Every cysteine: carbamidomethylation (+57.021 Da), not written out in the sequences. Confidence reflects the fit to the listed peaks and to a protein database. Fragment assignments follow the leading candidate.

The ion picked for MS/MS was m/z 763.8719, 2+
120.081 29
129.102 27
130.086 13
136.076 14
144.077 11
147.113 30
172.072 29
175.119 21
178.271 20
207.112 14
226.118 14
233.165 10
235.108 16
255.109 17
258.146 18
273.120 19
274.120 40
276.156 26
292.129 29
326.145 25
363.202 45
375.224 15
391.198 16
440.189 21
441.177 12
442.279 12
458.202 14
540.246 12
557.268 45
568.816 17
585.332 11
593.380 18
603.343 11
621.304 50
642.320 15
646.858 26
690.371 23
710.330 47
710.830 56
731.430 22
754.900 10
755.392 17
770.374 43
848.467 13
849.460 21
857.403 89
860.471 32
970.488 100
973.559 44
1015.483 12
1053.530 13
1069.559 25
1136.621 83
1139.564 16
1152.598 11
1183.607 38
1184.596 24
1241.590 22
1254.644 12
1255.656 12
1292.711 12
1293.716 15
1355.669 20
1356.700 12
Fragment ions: 175.119 -> y1 +R; 642.320 -> y5; 770.374 -> y7 +GA; 857.403 -> y8 +S; 970.488 -> y9 +L; 1069.559 -> y10 +V; 1183.607 -> y11 +N; 1254.644 -> y12 +A; 1355.669 -> y13 +T; 172.072 -> b1 +[+43.0058]-Q; 273.120 -> b2 +T; 458.202 -> b4 +AN; 557.268 -> b5 +V; 255.109 -> b2-18; 326.145 -> b3-18; 440.189 -> b4-18; 441.177 -> b4-17; 540.246 -> b5-17; 144.077 -> a1; 258.146 -> internal LSG; 1255.656 -> y12 isotope
Peptide: [+43.0058]-QTANVLSGACGLHR (very likely)
PTMs: carbamylation on the N-terminus
Theoretical neutral mass: 1525.7420 Da
Intensity explained: 37%
Backbone bonds with an ion: 9 of 13
Protein: Acyl-coenzyme A synthetase ACSM2, mitochondrial (Acsm2, Q8K0L3)
Order not shown by the fragments: G8-A9, C10-H13

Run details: In terms of species, the sample is from Mus musculus. Experimental condition: material: kidney; time: adult; extract: 80S ribosome (monosome) proteins. The proteins had been digested by trypsin. Mass spectrometer: Orbitrap Fusion Lumos. Fragmentation method: HCD.